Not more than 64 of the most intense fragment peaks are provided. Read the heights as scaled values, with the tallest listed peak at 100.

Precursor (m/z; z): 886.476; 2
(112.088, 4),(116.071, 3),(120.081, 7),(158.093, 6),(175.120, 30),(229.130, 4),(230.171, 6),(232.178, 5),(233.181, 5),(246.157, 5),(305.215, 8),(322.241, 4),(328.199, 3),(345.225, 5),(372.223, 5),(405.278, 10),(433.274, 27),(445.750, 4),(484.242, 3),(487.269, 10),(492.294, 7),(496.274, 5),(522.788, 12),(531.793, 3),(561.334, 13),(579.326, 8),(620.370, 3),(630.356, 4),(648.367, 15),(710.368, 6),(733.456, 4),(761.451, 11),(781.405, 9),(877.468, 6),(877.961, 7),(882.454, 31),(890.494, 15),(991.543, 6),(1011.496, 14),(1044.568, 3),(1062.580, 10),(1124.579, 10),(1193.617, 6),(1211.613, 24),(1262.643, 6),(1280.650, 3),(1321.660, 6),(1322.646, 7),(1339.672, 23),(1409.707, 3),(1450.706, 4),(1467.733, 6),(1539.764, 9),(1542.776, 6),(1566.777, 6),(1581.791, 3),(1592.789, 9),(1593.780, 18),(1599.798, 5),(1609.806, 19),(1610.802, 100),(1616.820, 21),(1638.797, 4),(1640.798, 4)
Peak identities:
ion	m/z
y1	175.120
y2	246.157
y3	345.225
y4	492.294
y5	579.326
y6	710.368
y7	781.405
y8	882.454
y9	1011.496
y10	1124.579
y11	1211.613
y12	1339.672
b1	433.274
b2	561.334
b3	648.367
b4	761.451
b5	890.494
b6	991.543
b7	1062.580
b8	1193.617
b9	1280.650
y1-NH3	158.093
y2-NH3	229.130
y3-NH3	328.199
y12-H2O	1321.660
y12-NH3	1322.646
b3-H2O	630.356
b7-H2O	1044.568
b9-H2O	1262.643
b10-H2O	1409.707
a1	405.278
a3	620.370
a4	733.456
parent-H2O++	877.468
parent-NH3++	877.961
imm R-NH3	112.088
imm F	120.081
intact tag	305.215
Candidate: (+304.21)-QQSLETAMSFVAR
Certainty: confident
Theoretical neutral mass: 1770.9259 Da; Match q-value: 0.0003; Protein: Collagen alpha-3(VI) chain (Col6a3, E9PWQ3); Species: Mus musculus; Order not shown by the fragments: none

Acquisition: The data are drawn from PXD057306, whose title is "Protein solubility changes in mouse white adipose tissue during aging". The biological material was derived from Mus musculus. Conditions of this sample: run type: fraction series; material: white adipose tissue; fraction: basic pH reverse phase fraction 40. The digestion used trypsin. These are HCD spectra acquired on Q Exactive HF.